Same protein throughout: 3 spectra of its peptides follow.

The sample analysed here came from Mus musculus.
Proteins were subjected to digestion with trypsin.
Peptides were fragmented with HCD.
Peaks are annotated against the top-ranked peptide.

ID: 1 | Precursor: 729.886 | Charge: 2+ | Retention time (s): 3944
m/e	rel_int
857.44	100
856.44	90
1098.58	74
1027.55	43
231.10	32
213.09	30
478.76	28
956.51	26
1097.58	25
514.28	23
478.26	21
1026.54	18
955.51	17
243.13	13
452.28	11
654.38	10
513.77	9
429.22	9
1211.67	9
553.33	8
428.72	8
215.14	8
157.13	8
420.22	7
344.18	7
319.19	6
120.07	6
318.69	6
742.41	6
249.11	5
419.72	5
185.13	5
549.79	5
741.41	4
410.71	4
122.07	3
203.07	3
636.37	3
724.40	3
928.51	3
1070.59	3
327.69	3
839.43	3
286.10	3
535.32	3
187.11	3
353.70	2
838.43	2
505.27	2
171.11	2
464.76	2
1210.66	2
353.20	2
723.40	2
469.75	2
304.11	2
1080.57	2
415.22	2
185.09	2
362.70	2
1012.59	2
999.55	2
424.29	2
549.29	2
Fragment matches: {"y_1": 120.07, "y_2-18": 231.10, "y_2": 249.11, "int(TSD-18)": 286.10, "int(TSD)": 304.11, "y_3-18": 344.18, "y_4-18": 415.22, "a_1": 424.29, "b_1": 452.28, "b_2-18": 535.32, "b_2": 553.33, "b_3-18": 636.37, "b_3": 654.38, "b_4-18": 723.40, "b_4": 741.41, "b_5-18": 838.43, "b_5-18 13C": 839.43, "b_5": 856.44, "b_6": 955.51, "b_7": 1026.54, "b_8": 1097.58, "b_9": 1210.66}
Plausible peptides:
* (tmtpro)-FTTSDVAAIET - 0.99

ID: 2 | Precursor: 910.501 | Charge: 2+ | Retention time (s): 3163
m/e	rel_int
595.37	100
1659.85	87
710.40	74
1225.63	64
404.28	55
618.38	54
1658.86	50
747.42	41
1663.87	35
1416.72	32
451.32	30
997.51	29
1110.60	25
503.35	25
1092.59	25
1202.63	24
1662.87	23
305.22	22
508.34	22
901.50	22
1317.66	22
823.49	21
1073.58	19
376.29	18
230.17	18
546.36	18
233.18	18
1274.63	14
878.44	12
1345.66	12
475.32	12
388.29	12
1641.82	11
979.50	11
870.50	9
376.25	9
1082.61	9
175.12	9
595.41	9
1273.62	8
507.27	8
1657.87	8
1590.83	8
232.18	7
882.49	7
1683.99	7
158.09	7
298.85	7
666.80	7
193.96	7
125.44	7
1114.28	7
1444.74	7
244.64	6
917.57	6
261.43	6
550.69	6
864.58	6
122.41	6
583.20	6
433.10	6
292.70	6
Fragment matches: {"intact tag": 305.22, "a_1": 376.29, "b_1": 404.28, "y_1": 451.32, "b_2": 503.35, "y_2": 508.34, "y_3": 595.37, "b_3": 618.38, "y_4": 710.40, "b_4": 747.42, "y_5": 823.49, "p-18^2+": 901.50, "b_6-18": 979.50, "b_6": 997.51, "y_7": 1073.58, "a_7": 1082.61, "b_7-18": 1092.59, "b_7": 1110.60, "y_8": 1202.63, "b_8": 1225.63, "y_9": 1317.66, "y_10": 1416.72}
Plausible peptides:
* (tmtpro)-VVDEYSLN(deam)SGK(tmtpro) - 0.99

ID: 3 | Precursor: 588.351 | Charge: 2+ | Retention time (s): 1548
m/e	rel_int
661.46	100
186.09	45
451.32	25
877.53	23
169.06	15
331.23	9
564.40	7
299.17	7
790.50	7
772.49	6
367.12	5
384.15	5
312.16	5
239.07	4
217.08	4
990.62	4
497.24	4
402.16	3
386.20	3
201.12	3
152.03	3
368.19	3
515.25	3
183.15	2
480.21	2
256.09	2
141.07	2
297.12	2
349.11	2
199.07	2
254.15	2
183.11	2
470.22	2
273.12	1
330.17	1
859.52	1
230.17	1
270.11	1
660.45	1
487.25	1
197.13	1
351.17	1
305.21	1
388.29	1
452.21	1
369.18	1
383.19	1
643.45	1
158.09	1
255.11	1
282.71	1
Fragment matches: {"a_2": 158.09, "b_2-17": 169.06, "int(IS-18)": 183.11, "b_2": 186.09, "int(SE-18)": 199.07, "int(IS)": 201.12, "int(SE)": 217.08, "b_3": 299.17, "intact tag": 305.21, "int(ISE-18)": 312.16, "int(ISE)": 330.17, "b_4-18": 368.19, "b_4-17": 369.18, "b_4": 386.20, "y_1": 451.32, "a_5": 487.25, "b_5-18": 497.24, "b_5": 515.25, "y_2": 564.40, "y_3-18": 643.45, "y_3": 661.46, "y_4-18": 772.49, "y_4": 790.50, "y_5-18": 859.52, "y_5": 877.53, "y_6": 990.62}
Plausible peptides:
* GQISEPLK(tmtpro) - 0.99

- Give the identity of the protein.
  Hexokinase-1 (Hk1, P17710).

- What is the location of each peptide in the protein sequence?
  FTTSDVAAIET (390-400), VVDEYSLNSGK (784-794), GQISEPLK (826-833).

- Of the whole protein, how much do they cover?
  30 of 974 amino acid residues (3%).